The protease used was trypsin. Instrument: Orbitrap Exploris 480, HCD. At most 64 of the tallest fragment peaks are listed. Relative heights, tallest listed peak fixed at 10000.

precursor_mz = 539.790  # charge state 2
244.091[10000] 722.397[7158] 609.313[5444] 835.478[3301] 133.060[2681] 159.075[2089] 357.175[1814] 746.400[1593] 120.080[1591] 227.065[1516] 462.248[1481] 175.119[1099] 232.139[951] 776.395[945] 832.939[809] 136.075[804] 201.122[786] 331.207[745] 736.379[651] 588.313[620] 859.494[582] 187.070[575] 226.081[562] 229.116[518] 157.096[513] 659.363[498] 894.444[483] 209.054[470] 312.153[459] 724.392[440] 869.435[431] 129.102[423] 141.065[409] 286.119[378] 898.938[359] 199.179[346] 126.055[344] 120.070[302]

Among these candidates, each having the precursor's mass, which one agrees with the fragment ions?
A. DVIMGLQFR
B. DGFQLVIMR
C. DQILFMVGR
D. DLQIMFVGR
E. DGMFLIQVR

The answer is C.

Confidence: 0.99
Identified fragments:
175.119 y1
232.139 y2
331.207 y3
462.248 y4
609.313 y5
722.397 y6
835.478 y7
244.091 b2
357.175 b3
226.081 b2-H2O
227.065 b2-NH3
129.102 internal VG-CO
157.096 internal VG
120.080 immonium F